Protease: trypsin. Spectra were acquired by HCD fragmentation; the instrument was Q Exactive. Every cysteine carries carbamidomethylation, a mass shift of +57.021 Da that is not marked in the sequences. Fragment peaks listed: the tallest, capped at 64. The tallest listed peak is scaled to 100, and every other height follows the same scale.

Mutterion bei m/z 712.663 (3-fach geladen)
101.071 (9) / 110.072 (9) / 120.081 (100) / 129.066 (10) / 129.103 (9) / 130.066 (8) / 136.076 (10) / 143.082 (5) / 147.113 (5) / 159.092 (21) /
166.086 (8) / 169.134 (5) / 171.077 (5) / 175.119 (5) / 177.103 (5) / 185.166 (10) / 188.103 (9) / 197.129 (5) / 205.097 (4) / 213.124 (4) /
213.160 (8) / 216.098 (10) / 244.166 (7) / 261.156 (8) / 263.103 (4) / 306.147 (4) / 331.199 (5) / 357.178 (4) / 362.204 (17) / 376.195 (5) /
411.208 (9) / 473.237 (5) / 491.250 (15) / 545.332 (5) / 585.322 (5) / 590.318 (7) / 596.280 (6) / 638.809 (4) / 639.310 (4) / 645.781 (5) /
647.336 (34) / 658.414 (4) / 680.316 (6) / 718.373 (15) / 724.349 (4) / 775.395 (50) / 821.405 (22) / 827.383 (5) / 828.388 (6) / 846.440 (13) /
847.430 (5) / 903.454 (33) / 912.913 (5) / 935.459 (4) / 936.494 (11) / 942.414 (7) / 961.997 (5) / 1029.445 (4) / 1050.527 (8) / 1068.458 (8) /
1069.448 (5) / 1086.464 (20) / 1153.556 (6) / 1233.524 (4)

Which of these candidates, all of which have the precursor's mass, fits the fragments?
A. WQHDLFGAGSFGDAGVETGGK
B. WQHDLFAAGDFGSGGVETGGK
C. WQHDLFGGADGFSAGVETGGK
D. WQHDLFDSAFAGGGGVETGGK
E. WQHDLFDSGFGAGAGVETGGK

E (WQHDLFDSGFGAGAGVETGGK).

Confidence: very strong
Fragment assignments:
| m/z | ion |
|---|---|
| 101.071 | Imm-Q |
| 110.072 | Imm-H |
| 120.081 | Imm-F |
| 129.066 | internal-GA |
| 129.103 | y1-H2O |
| 147.113 | y1 |
| 159.092 | Imm-W |
| 177.103 | internal-GF-CO |
| 205.097 | internal-GF |
| 216.098 | internal-TGG |
| 261.156 | y3 |
| 263.103 | internal-FD |
| 357.178 | internal-AGVE |
| 362.204 | y4 |
| 473.237 | y5-H2O |
| 491.250 | y5 |
| 590.318 | y6 |
| 645.781 | b11^2+ |
| 647.336 | y7 |
| 680.316 | b5 |
| 718.373 | y8 |
| 775.395 | y9 |
| 827.383 | b6 |
| 846.440 | y10 |
| 903.454 | y11 |
| 942.414 | b7 |
| 1029.445 | b8 |
| 1050.527 | y12 |
| 1068.458 | b9-H2O |
| 1069.448 | b9-NH3 |
| 1086.464 | b9 |
| 1233.524 | b10 |